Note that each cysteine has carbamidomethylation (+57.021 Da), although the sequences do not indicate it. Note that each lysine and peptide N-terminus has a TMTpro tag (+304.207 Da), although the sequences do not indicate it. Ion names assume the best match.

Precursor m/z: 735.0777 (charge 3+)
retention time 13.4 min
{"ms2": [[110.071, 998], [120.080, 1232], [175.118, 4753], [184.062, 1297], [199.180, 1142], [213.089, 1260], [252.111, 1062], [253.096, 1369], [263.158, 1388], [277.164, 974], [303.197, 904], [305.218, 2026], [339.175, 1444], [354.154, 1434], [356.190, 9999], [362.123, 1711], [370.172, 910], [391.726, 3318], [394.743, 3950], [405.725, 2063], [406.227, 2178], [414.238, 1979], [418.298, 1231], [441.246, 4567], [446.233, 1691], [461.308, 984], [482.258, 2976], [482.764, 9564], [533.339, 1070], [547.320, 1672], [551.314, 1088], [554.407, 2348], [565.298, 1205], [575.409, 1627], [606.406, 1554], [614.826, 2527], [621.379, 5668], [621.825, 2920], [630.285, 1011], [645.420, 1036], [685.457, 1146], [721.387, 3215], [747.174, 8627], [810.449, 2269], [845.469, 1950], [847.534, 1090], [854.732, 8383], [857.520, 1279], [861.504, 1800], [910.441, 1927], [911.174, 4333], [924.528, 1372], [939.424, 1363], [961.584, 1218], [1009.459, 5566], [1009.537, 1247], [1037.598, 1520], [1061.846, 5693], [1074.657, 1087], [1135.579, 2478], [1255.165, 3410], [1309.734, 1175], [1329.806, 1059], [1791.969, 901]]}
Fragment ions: 175.118 [y1 +R], 621.379 [y5], 847.534 [y7 +IL], 961.584 [y8 +N], 1074.657 [y9 +L], 356.190 [b4++], 810.449 [b5 +V], 405.725 [b5++], 441.246 [b6++ +A], 621.825 [b9++ +TM[Oxidation]L], 482.764 [b7-H2O++], 924.528 [b15-H2O++], 110.071 [H immonium]
Rank 1: GHPDVATM[Oxidation]LNILALVYR
Confidence: confident
Runners-up: n/a
Formula: C93[13C]7H164N24[15N]2O27S
Theoretical neutral mass: 2202.2155 Da
Intensity explained: 30%
Backbone bonds with an ion: 8 of 16
Protein: Kinesin light chain 4 (KLC4, Q9NSK0)
Neutral mass: 2202.211 Da

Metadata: Species of origin: Homo sapiens. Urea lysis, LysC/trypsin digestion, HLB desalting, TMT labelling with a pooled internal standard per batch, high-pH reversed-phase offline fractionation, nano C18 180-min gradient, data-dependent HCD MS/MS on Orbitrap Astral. Recorded for this sample: run type: fraction series; material: spinal cord tissue; extract: high-pH reversed-phase peptide fraction; fraction: 49. The protein sample was treated with trypsin for digestion. Run on Orbitrap Astral, fragmented with HCD.